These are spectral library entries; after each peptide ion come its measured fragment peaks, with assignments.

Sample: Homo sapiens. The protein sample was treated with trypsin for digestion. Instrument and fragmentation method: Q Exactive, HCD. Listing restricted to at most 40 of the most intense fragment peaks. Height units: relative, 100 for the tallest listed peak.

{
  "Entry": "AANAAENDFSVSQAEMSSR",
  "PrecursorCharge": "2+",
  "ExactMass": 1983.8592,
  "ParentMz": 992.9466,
  "msms": [[143.082,8,"b2"],[169.098,6],[175.120,14,"y1"],[186.088,13,"int(AN)"],[240.099,7,"b3-NH3"],[257.126,45,"b3"],[262.152,13,"y2"],[283.141,13],[285.120,6],[300.168,11,"a4"],[311.136,20,"b4-NH3"],[328.163,44,"b4"],[349.184,24,"y3"],[354.179,17],[382.174,8,"b5-NH3"],[399.200,19,"b5"],[457.206,6],[480.225,28,"y4"],[485.286,9],[511.216,6,"b6-NH3"],[528.244,10,"b6"],[609.270,23,"y5"],[625.262,6,"b7-NH3"],[680.306,30,"y6"],[740.289,6,"b8-NH3"],[757.314,8,"b8"],[776.408,6],[808.366,18,"y7"],[887.359,6,"b9-NH3"],[895.399,100,"y8"],[1081.500,63,"y10"],[1221.607,7],[1228.569,45,"y11"],[1343.599,25,"y12"],[1457.641,42,"y13"],[1568.676,8,"y14-H2O"],[1570.675,9],[1586.684,29,"y14"],[1657.718,20,"y15"],[1658.721,23,"y15 M+1"]]
}
Assignment confidence: firm, 99%

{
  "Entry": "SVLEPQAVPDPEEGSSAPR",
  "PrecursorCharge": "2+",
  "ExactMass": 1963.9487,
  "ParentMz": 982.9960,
  "msms": [[159.114,5,"a2"],[175.120,2,"y1"],[187.109,8,"b2"],[226.120,12,"int(PQ)"],[232.142,3],[243.135,7,"int(LE)"],[255.172,2],[272.173,3,"y2"],[297.157,24,"int(PQA)"],[300.193,9,"b3"],[337.152,4],[368.231,10],[379.199,2],[396.226,30,"int(PQAV)"],[401.242,2,"a4"],[408.190,6],[429.236,5,"b4"],[465.248,2],[485.285,4],[507.259,3],[525.269,2],[574.296,5,"y6"],[608.305,3,"int(PQAVPD)"],[638.353,3],[689.377,2],[703.341,3,"y7"],[707.376,5,"b7-H2O"],[725.388,5,"b7"],[768.871,13,"y15^2"],[769.373,14,"y15^2 M+1"],[776.409,2],[806.445,3,"b8-H2O"],[824.454,8,"b8"],[842.466,7],[929.437,56,"y9"],[933.523,4],[1141.518,100,"y11"],[1240.586,13,"y12"],[1311.624,9,"y13"],[1536.736,21,"y15"]]
}
Assignment confidence: firm, 99%

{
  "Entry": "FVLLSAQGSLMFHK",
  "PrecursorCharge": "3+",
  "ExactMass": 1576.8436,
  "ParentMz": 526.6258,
  "msms": [[110.072,7,"H immonium"],[120.081,100,"F immonium"],[131.082,6,"int(SA-CO)"],[147.113,6,"y1"],[159.077,8,"int(SA)"],[173.129,5,"int(LS-CO)"],[175.120,6],[185.165,9,"int(VL-CO)"],[199.181,38,"int(LL-CO)"],[201.124,6,"int(LS)"],[213.161,9,"int(VL)"],[219.150,99,"a2"],[227.176,20,"int(LL)"],[247.145,36,"b2"],[266.162,8,"y2-H2O"],[274.120,8],[284.173,16,"y2"],[285.136,7,"int(FH)"],[296.198,6,"int(LLS-H2O)"],[302.115,6],[314.209,6,"int(LLS)"],[360.229,8,"b3"],[400.220,5,"int(LSAQ)"],[431.242,11,"y3"],[465.238,7,"y8-H2O^2"],[465.732,7,"y8-NH3^2"],[474.243,6,"y8^2"],[552.279,5],[553.279,9,"y10^2"],[553.780,9,"y10^2 M+1"],[562.283,10,"y4"],[673.316,5],[675.367,7,"y5"],[749.424,6],[762.401,6,"y6"],[819.421,37,"y7"],[930.456,11,"y8-NH3"],[947.482,7,"y8"],[1018.518,8,"y9"],[1105.550,28,"y10"]]
}
Assignment confidence: firm, 99%